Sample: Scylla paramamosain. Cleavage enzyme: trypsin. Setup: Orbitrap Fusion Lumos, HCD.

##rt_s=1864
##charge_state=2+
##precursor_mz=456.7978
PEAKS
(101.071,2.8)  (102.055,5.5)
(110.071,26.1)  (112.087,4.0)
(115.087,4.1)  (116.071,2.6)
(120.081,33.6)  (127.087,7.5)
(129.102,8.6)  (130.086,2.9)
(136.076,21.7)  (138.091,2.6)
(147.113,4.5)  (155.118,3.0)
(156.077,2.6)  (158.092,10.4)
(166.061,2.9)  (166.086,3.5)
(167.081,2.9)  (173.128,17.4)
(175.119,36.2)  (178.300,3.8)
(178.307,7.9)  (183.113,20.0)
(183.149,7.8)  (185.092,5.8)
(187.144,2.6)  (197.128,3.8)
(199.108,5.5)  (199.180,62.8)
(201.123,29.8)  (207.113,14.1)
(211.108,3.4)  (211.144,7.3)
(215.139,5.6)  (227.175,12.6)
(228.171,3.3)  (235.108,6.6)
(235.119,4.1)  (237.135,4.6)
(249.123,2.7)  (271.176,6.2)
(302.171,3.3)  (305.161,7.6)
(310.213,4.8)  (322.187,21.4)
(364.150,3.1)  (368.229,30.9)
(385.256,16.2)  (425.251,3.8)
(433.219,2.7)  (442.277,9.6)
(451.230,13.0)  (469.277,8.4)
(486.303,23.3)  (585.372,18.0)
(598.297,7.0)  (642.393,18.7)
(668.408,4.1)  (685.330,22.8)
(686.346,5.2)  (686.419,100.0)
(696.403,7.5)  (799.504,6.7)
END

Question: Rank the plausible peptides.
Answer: LITVTPLR (99%)

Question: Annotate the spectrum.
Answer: 686.419 y6; 199.180 a2; 175.119 y1; 368.229 y3-NH3; 201.123 int TV; 486.303 y4; 183.113 int TV-H2O; 585.372 y5; 173.128 int TV-CO; 385.256 y3; 227.175 b2; 158.092 y1-NH3; 469.277 y4-NH3; 183.149 int PL-CO; 211.144 int PL; 799.504 y7; 271.176 y2-NH3; 215.139 int IT; 199.108 int TP; 310.213 b3-H2O; 668.408 y6-H2O; 112.087 immonium R-NH3; 197.128 int IT-H2O; 302.171 int TVT; 187.144 int IT-CO

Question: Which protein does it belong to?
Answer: S1 motif domain-containing protein (O3P69_003264, A0AAW0UK70), residues 81 to 88.

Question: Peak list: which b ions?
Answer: b2.

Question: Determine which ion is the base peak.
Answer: m/z 686.419 is y6: the last 6 residues (TVTPLR), charge 1+.

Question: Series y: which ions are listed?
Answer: y1, y3, y4, y5, y6 and y7.